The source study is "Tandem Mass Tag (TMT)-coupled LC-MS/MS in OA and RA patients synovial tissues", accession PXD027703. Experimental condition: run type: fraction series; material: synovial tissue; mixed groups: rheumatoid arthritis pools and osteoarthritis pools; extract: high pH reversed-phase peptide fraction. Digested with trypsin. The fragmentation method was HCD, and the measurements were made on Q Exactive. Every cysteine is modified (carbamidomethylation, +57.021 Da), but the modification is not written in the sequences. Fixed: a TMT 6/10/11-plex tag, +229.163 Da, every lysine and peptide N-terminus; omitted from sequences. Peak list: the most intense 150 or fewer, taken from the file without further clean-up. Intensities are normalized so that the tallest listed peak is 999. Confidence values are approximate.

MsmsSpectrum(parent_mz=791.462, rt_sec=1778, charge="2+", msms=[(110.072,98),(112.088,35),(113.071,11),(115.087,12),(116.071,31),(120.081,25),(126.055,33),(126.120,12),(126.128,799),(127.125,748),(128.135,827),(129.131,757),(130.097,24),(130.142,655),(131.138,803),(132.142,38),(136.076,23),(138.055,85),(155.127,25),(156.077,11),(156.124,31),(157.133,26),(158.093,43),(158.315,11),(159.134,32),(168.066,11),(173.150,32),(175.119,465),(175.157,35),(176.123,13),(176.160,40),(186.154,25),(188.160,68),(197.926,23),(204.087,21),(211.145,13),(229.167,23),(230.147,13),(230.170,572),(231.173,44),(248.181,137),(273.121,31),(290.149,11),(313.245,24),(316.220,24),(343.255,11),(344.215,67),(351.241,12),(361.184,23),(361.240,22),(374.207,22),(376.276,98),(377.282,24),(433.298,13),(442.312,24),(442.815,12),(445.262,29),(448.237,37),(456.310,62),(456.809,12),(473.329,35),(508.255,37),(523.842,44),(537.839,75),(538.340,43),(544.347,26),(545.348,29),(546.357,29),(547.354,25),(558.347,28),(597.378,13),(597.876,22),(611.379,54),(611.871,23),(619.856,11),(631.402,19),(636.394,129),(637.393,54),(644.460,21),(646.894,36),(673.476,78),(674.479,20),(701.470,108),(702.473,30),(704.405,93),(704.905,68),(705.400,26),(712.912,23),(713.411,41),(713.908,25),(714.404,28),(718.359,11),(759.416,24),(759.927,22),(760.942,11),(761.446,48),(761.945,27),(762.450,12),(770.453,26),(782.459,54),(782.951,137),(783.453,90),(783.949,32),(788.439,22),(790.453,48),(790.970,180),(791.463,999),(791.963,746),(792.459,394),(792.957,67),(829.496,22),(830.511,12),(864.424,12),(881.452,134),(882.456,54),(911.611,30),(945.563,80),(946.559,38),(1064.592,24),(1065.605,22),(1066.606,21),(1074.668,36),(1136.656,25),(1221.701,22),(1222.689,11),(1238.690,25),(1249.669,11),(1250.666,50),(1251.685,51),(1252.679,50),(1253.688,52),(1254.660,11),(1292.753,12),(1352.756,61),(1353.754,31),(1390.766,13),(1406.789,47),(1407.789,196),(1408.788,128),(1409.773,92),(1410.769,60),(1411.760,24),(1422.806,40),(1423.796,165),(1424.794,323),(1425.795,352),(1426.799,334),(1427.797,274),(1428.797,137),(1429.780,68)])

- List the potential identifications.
  NKPLYFADR
Assignment confidence: 0.99

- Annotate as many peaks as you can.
  175.119 is y1 | 290.149 is y2 | 361.184 is y3 | 508.255 is y4 | 881.452 is y7 | 1238.690 is y8 | 619.856 is y8^2 | 344.215 is b1 | 701.470 is b2 | 911.611 is b4 | 456.310 is b4^2 | 1074.668 is b5 | 537.839 is b5^2 | 611.379 is b6^2 | 1292.753 is b7 | 646.894 is b7^2 | 1407.789 is b8 | 704.405 is b8^2 | 158.093 is y1-NH3 | 273.121 is y2-NH3 | 864.424 is y7-NH3 | 1221.701 is y8-NH3 | 1390.766 is b8-NH3 | 316.220 is a1 | 673.476 is a2 | 782.459 is precursor-H2O^2 | 782.951 is precursor-NH3^2 | 791.463 is precursor^2 | 374.207 is int(PLY) | 112.088 is imm. R-NH3 | 120.081 is imm. F | 136.076 is imm. Y | 230.170 is tag ion | 126.120 is tag reporter | 126.128 is tag reporter | 127.125 is tag reporter | 128.135 is tag reporter | 129.131 is tag reporter | 130.142 is tag reporter | 131.138 is tag reporter | 132.142 is tag reporter+i | 176.123 is y1+i | 231.173 is tag ion+i | 456.809 is b4^2+i | 538.340 is b5^2+i | 674.479 is a2+i | 702.473 is b2+i | 704.905 is b8^2+i | 783.453 is precursor-NH3^2+i | 783.949 is precursor-NH3^2+2i | 791.963 is precursor^2+i | 792.459 is precursor^2+2i | 792.957 is precursor^2+3i | 882.456 is y7+i | 1408.788 is b8+i

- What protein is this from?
  Annexin A2 (ANXA2, P07355), residues 265 to 273.

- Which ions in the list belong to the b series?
  b1, b2, b4, b5, b6, b7 and b8.

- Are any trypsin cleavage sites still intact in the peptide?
  No missed sites.

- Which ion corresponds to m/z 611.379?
  m/z 611.379 is identified as b6^2, representing the first 6 residues (NKPLYF), charge 2+.